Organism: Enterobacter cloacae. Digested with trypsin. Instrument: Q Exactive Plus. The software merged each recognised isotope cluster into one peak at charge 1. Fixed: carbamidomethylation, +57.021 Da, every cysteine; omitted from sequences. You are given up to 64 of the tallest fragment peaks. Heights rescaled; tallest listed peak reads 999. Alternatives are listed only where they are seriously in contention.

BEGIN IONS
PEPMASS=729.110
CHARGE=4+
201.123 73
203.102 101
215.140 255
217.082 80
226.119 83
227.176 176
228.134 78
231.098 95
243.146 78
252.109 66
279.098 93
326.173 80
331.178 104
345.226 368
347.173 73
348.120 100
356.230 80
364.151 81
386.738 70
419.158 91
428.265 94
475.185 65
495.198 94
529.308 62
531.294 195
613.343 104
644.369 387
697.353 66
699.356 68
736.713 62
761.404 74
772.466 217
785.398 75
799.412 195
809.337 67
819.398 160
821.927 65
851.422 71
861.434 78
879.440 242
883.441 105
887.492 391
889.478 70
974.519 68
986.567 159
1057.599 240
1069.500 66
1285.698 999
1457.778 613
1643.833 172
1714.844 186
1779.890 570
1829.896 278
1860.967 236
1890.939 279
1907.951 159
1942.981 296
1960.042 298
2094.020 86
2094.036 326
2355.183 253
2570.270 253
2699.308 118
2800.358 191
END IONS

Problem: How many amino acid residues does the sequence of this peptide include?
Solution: A total of 25 residues.

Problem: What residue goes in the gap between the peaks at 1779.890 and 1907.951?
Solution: For a gap of 128.061, the match is glutamine (Q), with residue mass 128.059.

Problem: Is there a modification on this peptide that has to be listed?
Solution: No reportable modification.

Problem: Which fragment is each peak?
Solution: 345.226: y(3) +GIR, 531.294: y(5) +AD, 644.369: y(6) +L, 772.466: y(7) +K, 386.738: y(7)++, 887.492: y(8) +D, 986.567: y(9) +V, 1057.599: y(10) +A, 529.308: y(10)++, 1285.698: y(12) +PM, 821.927: y(15)++ +NQD, 1779.890: y(16) +H, 1907.951: y(17) +Q, 2094.020: y(18) +W, 785.398: y(20)+++ +FL, 2570.270: y(22) +SE, 2699.308: y(23) +E, 2800.358: y(24) +T, 215.140: b(2) +IT, 1890.939: y(17)-NH3, 326.173: b(3)-H2O, 203.102: int TE-CO, 217.082: int ES, 231.098: int TE, 252.109: int HN, 364.151: int SEF, 495.198: int HNQD

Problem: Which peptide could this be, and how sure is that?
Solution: ITESEFLWQHNQDPMAVDKLADGIR (0.99)